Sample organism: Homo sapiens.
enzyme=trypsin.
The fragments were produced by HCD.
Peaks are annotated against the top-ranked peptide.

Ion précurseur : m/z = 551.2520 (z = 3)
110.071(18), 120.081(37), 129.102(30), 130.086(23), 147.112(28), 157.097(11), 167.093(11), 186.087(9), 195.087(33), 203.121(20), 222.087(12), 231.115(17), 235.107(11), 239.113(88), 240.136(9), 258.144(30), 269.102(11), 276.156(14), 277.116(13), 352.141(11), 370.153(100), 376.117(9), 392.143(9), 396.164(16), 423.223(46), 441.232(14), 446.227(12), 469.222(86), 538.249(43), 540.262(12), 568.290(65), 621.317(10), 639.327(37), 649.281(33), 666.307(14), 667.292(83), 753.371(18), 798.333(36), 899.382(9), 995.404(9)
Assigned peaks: 147.112 (y1); 276.156 (y2); 423.223 (y3); 538.249 (y4); 667.292 (y5); 798.333 (y6); 899.382 (y7); 239.113 (b2); 370.153 (b3); 469.222 (b4); 568.290 (b5); 639.327 (b6); 753.371 (b7); 129.102 (y1-H2O); 130.086 (y1-NH3); 258.144 (y2-H2O); 649.281 (y5-H2O); 995.404 (y8-H2O); 352.141 (b3-H2O); 621.317 (b6-H2O); 186.087 (int AN); 203.121 (int MV-CO); 231.115 (int MV); 277.116 (int FQ(+0.98)); 376.117 (int MED); 392.143 (int EDF); 110.071 (immonium H); 120.081 (immonium F)
Assignment: THMVVANTMEDFQ(+0.98)K
Reliability: near certain, 99%
Mods: deamidation on Q13
Calculated mass: 1650.7382 Da
Precursor mass error: -2.4 ppm
Intensity explained: 85%
Bonds covered: 12 of 13
Source protein: Bifunctional glutamate/proline--tRNA ligase (EPRS1, P07814)
Residues: 1422-1435
Protein's organism: Homo sapiens
Measured neutral mass: 1650.734 Da